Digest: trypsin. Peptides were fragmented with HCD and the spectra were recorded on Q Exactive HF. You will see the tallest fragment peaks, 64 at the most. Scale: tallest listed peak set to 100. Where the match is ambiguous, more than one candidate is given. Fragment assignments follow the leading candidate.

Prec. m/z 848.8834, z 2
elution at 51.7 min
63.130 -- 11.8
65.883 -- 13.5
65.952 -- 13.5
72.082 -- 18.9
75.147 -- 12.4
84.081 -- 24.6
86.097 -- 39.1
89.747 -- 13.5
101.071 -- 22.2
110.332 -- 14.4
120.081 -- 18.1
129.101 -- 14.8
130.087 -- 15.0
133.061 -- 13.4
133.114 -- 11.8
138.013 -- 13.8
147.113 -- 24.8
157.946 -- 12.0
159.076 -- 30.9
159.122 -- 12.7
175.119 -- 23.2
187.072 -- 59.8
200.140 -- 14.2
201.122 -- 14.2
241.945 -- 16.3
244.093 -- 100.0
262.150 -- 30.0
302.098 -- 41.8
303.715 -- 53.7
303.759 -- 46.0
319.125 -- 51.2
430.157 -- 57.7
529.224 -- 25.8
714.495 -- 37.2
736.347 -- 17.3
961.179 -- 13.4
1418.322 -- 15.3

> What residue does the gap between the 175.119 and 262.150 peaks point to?
The observed gap, 87.031, agrees with the residue mass of serine (S), 87.032.

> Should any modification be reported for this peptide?
Yes, as follows: oxidation on M10.

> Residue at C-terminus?
R, arginine.

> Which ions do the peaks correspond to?
y1 at 175.119, y2 at 262.150, y6 at 736.347, b2 at 187.072, b3 at 302.098, b4 at 430.157, b5 at 529.224, a2 at 159.076, imm(V) at 72.082, imm(Q) at 101.071, imm(F) at 120.081

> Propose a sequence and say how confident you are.
DADQVFEGVM(+15.99)NNVSR (very high)

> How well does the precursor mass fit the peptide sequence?
Error 0.0 ppm vs. calculated m/z 848.8834.

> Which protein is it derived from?
UvrABC system protein A (uvrA, A0ABN9YX64), residues 377 to 391.

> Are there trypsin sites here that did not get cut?
None present.

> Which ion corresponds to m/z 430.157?
The peak at m/z 430.157 is b4: the first 4 residues (DADQ), charge 1+.